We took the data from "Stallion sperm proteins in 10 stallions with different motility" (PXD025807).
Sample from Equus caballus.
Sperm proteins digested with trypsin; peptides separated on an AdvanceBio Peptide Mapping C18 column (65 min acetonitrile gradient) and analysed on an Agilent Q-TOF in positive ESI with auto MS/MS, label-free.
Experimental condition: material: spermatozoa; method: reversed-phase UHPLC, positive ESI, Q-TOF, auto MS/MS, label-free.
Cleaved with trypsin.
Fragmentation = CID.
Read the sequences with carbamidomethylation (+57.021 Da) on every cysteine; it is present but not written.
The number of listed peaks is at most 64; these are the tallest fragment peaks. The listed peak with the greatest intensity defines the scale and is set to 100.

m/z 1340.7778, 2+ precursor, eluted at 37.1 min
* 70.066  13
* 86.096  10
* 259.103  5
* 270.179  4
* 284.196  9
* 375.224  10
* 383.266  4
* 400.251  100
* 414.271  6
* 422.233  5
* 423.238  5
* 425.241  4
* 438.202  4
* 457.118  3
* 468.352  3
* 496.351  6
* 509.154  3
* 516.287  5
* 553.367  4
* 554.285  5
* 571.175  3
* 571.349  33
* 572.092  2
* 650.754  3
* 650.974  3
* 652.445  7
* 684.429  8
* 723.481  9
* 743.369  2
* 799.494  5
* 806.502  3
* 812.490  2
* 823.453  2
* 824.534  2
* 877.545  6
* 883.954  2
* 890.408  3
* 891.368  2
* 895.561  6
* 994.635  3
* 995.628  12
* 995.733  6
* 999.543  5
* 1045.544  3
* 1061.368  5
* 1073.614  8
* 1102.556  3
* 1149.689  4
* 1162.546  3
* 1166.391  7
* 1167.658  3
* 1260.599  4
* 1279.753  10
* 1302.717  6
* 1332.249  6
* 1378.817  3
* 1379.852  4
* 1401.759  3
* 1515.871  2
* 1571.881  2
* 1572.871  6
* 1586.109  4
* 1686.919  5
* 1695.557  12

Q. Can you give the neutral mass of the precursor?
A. With 1.00728 as the proton mass, (m/z − 1.00728) × 2 = 2679.541 Da.

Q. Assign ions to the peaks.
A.
- y3 +EVK, 375.224
- y5 +PV, 571.349
- y6 +L, 684.429
- y7 +Q, 812.490
- y9 +FN, 1073.614
- y11 +TQ, 1302.717
- y12 +V, 1401.759
- y14 +GL, 1571.881
- y15 +D, 1686.919
- b3 +VVA, 270.179
- b4 +L, 383.266
- b5 +I, 496.351
- b6 +G, 553.367
- b7 +V, 652.445
- b8 +A, 723.481
- b9 +T, 824.534
- b10 +A, 895.561
- b11 +V, 994.635
- b14 +DGL, 1279.753
- b15 +V, 1378.817
- b9-H2O, 806.502
- b10-H2O, 877.545
- a5, 468.352
- precursor-NH3²⁺, 1332.249
- int(VAL), 284.196
- int(PVEV), 425.241
- imm(P), 70.066
- imm(L/I), 86.096

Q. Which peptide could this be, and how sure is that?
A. VVALIGVATAVDGLVTQFNQLPVEVK
Probability: 0.90